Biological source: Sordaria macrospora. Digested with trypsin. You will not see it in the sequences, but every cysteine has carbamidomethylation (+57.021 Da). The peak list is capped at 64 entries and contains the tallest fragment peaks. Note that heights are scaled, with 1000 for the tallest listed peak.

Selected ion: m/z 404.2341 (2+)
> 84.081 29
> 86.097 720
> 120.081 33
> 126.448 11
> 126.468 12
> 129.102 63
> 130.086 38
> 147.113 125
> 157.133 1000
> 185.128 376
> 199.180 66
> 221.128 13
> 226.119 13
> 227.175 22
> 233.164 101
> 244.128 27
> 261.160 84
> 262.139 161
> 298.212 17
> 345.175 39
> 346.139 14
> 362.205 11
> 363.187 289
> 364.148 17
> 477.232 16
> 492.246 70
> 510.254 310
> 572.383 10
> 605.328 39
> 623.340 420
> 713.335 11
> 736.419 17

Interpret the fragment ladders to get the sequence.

A neutral mass of 806.454 Da follows from the precursor at m/z 404.2341 with charge 2+.

Here is the y series, read from the C-terminus and starting from water plus a proton (19.018):
y1 147.113: +128.095 = K
y2 262.139: +115.026 = D
y3 363.187: +101.048 = T
y4 510.254: +147.067 = F
y5 623.340: +113.086 = L/I
y6 736.419: +113.079 = L/I
How far from the last y ion to MH+? 71.04 = A

From a start of one proton (1.007), the b ions read from the N-terminal end:
b2 185.128: +184.121 = tentatively A + L/I, order unknown
b3 298.212: +113.084 = L/I

Calculated mass 806.454 Da; matched peptide ALLFTDK. The mass differences alone cannot distinguish L from I.

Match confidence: 99%
Labelled peaks:
a2	157.133
imm(L/I)	86.097
y5	623.340
b2	185.128
y4	510.254
y3	363.187
y2	262.139
y1	147.113
int(LF-CO)	233.164
int(LF)	261.160
y4-H2O	492.246
int(LL-CO)	199.180
y1-H2O	129.102
y3-H2O	345.175
y5-H2O	605.328
y1-NH3	130.086
imm(F)	120.081
imm(K-NH3)	84.081
y2-H2O	244.128
int(LL)	227.175
b3	298.212
y6	736.419
int(FTD)	364.148
int(LFTD)	477.232
int(FTD-H2O)	346.139
int(LFT)	362.205